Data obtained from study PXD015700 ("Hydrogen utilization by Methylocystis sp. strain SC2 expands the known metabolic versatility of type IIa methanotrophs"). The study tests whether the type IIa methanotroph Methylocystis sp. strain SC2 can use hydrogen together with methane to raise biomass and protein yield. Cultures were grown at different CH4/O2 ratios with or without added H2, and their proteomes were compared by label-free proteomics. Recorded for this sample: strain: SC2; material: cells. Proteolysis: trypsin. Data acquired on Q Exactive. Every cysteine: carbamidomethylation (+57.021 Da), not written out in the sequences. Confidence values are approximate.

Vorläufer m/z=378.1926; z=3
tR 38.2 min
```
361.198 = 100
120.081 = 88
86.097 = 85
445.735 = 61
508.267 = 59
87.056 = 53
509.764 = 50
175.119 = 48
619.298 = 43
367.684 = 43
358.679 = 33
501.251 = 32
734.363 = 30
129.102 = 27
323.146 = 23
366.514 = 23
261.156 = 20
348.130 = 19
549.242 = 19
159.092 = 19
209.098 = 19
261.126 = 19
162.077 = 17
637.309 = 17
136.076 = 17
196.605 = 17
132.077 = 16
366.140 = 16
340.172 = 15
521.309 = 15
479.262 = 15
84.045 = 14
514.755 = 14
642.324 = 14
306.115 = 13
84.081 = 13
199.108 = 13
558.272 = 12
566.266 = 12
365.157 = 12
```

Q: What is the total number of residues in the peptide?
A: 8 residues.

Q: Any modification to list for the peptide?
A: The answer is no.

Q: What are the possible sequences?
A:
- NQRPEFWR, probability 0.99

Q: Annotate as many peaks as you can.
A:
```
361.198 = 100 [y2]
120.081 = 88 [imm. F]
86.097 = 85 [unknown]
445.735 = 61 [y6++]
508.267 = 59 [y3]
87.056 = 53 [a1]
509.764 = 50 [y7++]
175.119 = 48 [y1]
619.298 = 43 [y4-H2O]
367.684 = 43 [y5++]
358.679 = 33 [y5-H2O++]
501.251 = 32 [y7-NH3++]
734.363 = 30 [y5]
129.102 = 27 [unknown]
323.146 = 23 [unknown]
366.514 = 23 [unknown]
261.156 = 20 [unknown]
348.130 = 19 [unknown]
549.242 = 19 [unknown]
159.092 = 19 [imm. W]
209.098 = 19 [unknown]
261.126 = 19 [unknown]
162.077 = 17 [unknown]
637.309 = 17 [y4]
136.076 = 17 [unknown]
196.605 = 17 [unknown]
132.077 = 16 [unknown]
366.140 = 16 [unknown]
340.172 = 15 [unknown]
521.309 = 15 [unknown]
479.262 = 15 [unknown]
84.045 = 14 [imm. E-H2O]
514.755 = 14 [unknown]
642.324 = 14 [unknown]
306.115 = 13 [unknown]
84.081 = 13 [unknown]
199.108 = 13 [unknown]
558.272 = 12 [unknown]
566.266 = 12 [unknown]
365.157 = 12 [unknown]
```

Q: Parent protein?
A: Sulfate adenylyltransferase subunit 2 (cysD_1, A0A9W6GRD2, Methylocystis echinoides), residues 165 to 172; it is shared, with other genes numbering 1.

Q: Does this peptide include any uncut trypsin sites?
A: No missed sites.

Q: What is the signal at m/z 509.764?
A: m/z 509.764, ion y7++, the last 7 residues (QRPEFWR), charge 2+.

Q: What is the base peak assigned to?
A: m/z 361.198 = y2; the last 2 residues (WR), charge 1+.